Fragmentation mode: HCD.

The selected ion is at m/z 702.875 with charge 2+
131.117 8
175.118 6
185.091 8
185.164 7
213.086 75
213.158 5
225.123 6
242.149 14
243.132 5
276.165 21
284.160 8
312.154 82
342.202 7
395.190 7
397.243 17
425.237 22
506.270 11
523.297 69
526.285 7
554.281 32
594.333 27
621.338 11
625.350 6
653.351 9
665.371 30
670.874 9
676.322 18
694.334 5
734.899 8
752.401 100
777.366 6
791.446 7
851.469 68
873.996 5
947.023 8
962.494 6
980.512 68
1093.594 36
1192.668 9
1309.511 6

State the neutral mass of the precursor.
The expression (m/z − 1.00728) × 2 evaluates to 1403.735 Da.

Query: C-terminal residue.
Arginine, symbol R.

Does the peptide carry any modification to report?
Yes, the following: deamidation on Q5.

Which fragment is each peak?
175.118 -> y1, 185.091 -> a2, 185.164 -> int(VL-28), 213.086 -> b2, 213.158 -> int(VL), 243.132 -> int(LQ(deam)), 284.160 -> a3, 312.154 -> b3, 342.202 -> int(VLQ(deam)), 397.243 -> a4, 425.237 -> b4, 506.270 -> y5-17, 523.297 -> y5, 526.285 -> a5, 554.281 -> b5, 594.333 -> y6, 625.350 -> a6, 653.351 -> b6, 665.371 -> y7, 752.401 -> y8, 851.469 -> y9, 980.512 -> y10, 1093.594 -> y11, 1192.668 -> y12

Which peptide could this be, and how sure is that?
PDVLQ(deam)VSAAPPGPR (prob. 99%)

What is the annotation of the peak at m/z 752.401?
The peak at m/z 752.401 is the ion y8, which here means the last 8 residues (SAAPPGPR), charge 1+.